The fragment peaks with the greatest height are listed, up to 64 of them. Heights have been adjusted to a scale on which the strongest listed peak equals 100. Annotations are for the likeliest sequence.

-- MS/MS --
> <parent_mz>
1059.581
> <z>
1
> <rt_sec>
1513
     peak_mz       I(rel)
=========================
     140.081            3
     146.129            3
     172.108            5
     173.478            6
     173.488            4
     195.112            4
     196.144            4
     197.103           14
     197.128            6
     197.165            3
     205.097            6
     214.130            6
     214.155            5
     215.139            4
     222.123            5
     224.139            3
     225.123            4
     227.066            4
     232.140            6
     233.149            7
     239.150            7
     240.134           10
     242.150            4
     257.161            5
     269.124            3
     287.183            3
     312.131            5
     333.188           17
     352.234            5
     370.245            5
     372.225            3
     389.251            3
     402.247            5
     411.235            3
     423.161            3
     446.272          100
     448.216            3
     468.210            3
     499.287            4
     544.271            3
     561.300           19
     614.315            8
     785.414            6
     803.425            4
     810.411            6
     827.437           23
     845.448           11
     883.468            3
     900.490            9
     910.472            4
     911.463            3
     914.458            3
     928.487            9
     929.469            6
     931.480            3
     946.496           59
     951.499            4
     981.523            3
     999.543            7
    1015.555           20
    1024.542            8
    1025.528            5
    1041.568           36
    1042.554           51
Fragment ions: 233.149 [y2 +TL], 389.251 [y3 +R], 446.272 [y4 +G], 561.300 [y5 +D], 803.425 [y7 +LE], 931.480 [y8 +Q], 257.161 [b2 +KQ], 370.245 [b3 +L], 499.287 [b4 +E], 614.315 [b5 +D], 827.437 [b7 +GR], 928.487 [b8 +T], 215.139 [y2-H2O], 544.271 [y5-NH3], 785.414 [y7-H2O], 914.458 [y8-NH3], 810.411 [b7-NH3], 910.472 [b8-H2O], 911.463 [b8-NH3], 900.490 [a8], 1041.568 [precursor-H2O], 1042.554 [precursor-NH3], 214.130 [int(GR)], 214.155 [int(QL-CO)], 242.150 [int(QL)]
Interpretation: KQLEDGRTL 0.99
Explained intensity: 54% | Bond coverage: 8 of 8 | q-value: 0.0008 | Observed mass: 1058.574 Da

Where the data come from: Organism(s): Homo sapiens. Sample conditions: run type: fraction series; strain: SK-N-MC expressing HLA-A*02:01; material: cells; health: Ewing sarcoma; treatment: untreated; extract: HLA class I peptides (bb7.2 immunoprecipitation); fraction: 1. The peptides were analyzed without enzymatic digestion. Measurements were performed with Orbitrap Fusion as the instrument.